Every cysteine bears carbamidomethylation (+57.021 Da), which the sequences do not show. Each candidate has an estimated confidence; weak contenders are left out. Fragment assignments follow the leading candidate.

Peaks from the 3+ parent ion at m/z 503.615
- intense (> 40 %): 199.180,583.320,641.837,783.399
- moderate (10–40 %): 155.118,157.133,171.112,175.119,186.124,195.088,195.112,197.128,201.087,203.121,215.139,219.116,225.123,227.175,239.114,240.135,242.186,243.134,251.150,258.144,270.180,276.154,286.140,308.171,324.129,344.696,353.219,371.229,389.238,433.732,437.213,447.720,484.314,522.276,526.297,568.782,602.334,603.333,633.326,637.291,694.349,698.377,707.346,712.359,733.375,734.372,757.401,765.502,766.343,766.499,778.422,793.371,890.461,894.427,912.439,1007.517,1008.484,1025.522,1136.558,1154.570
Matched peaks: 195.088 int GH; 199.180 a2; 201.087 int EA; 215.139 int EL-CO; 225.123 int EL-H2O; 227.175 b2; 242.186 int LK; 243.134 int EL; 251.150 int HL; 258.144 y2-H2O; 276.154 y2; 308.171 int GHL; 324.129 int EGH; 371.229 y3-H2O; 389.238 y3; 437.213 int EGHL; 447.720 y8-H2O 2+; 484.314 b4; 526.297 y4; 568.782 y10-H2O 2+; 583.320 y5; 633.326 y11-NH3 2+; 641.837 y11 2+; 694.349 y6-H2O; 698.377 y12 2+; 712.359 y6; 783.399 y7; 894.427 y8-H2O; 912.439 y8; 1007.517 y9-H2O; 1025.522 y9; 1136.558 y10-H2O; 1154.570 y10
Candidate peptides:
1. ILKELEAEGHLEK (99%)
Elemental formula: C67H113N17O22
Calculated monoisotopic mass: 1507.8246 Da
Bond coverage: 11 of 12
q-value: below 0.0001
Organism: Ruegeria pomeroyi
Residues the ladder does not order: E12-K13

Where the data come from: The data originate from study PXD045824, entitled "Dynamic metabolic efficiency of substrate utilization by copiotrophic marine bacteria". Organisms in this study: Alteromonas macleodii and Ruegeria pomeroyi DSS-3. Sample details: strain: DSS-3; material: cells; medium: acetate. Proteins were digested with trypsin. The spectra were recorded on Orbitrap Fusion.